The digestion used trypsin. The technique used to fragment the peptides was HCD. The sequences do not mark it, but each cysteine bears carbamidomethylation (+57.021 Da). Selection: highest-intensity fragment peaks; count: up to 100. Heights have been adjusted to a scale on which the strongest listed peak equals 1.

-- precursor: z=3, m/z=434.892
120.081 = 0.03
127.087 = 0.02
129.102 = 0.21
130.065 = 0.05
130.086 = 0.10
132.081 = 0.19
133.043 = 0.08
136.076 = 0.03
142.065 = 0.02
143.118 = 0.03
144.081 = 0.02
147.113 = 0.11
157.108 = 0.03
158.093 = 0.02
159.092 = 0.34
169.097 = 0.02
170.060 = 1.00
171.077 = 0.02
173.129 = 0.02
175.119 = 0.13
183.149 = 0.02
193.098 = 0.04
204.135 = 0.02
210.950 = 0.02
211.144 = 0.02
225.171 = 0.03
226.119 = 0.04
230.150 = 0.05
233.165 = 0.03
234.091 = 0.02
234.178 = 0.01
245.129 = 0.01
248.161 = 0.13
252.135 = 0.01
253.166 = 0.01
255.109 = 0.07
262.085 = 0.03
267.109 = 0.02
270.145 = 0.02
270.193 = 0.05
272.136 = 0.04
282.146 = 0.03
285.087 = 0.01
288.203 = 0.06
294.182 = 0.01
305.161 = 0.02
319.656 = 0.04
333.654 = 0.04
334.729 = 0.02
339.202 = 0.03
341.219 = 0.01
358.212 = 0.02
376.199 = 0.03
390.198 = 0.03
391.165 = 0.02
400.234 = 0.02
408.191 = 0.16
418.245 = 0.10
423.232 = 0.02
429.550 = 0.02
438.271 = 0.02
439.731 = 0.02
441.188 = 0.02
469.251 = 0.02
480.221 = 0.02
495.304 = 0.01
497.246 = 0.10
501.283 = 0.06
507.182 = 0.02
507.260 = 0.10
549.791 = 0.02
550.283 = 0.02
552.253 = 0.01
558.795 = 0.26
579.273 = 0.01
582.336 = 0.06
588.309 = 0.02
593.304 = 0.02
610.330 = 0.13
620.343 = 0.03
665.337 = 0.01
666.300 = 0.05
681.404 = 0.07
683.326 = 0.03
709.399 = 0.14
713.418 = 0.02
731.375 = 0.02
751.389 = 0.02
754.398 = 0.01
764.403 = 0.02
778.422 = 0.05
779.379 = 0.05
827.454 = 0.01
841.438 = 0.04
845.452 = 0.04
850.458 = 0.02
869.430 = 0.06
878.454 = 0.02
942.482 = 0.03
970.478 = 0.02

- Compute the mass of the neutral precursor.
  Neutral mass = 3 × (m/z − 1.00728) = 1301.654 Da.

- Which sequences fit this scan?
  {"WDRPQIVCTK": "99%"}

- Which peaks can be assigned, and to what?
    129.102 y1-H2O
  130.086 y1-NH3
  133.043 imm. C(cam)
  147.113 y1
  159.092 imm. W
  230.150 y2-H2O
  245.129 y4-H2O++
  248.161 y2
  333.654 b5-NH3++
  339.202 int(PQI)
  341.219 int(QIV)
  390.198 b6-NH3++
  391.165 y3-NH3
  408.191 y3
  423.232 y7++
  438.271 int(PQIV)
  439.731 b7-NH3++
  441.188 b3-NH3
  495.304 int(RPQI)
  497.246 int(DRPQ)
  501.283 y8++
  507.260 y4
  549.791 y9-H2O++
  550.283 y9-NH3++
  558.795 y9++
  620.343 y5
  666.300 b5-NH3
  683.326 b5
  731.375 y6-NH3
  779.379 b6-NH3
  845.452 y7
  878.454 b7-NH3

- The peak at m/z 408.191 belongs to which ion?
  m/z: 408.191 | Ion: y3 | Description: the last 3 residues (CTK), charge 1+

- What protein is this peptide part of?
  Neurocan core protein (NCAN, O14594), residues 1264 to 1273.

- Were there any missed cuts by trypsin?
  Zero.

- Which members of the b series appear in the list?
  b5.